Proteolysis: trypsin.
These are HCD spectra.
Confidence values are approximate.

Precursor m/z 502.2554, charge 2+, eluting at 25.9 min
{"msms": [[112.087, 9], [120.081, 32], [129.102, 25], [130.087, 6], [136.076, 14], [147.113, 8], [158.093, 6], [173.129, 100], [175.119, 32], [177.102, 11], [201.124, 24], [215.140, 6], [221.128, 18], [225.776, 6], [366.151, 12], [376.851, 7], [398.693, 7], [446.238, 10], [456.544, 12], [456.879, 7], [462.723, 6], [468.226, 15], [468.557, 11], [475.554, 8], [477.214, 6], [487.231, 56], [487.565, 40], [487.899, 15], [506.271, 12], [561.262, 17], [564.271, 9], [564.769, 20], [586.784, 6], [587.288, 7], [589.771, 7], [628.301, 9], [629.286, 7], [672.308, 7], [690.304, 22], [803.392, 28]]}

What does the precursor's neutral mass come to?
Applying (m/z − 1.00728) × 2 yields 1002.496 Da.

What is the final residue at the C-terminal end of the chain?
Arginine, i.e. R.

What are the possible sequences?
SLLEDEAAR (confidence 99%)

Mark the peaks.
y1 175.119, y4 446.238, y5 561.262, y6 690.304, y7 803.392, b2 201.124, y1-17 158.093, a2 173.129, imm R-17 112.087

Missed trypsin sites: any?
No site was missed.

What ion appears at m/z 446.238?
Identity of m/z 446.238: y4 - the last 4 residues (EAAR), charge 1+.

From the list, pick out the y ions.
y1, y4, y5, y6 and y7.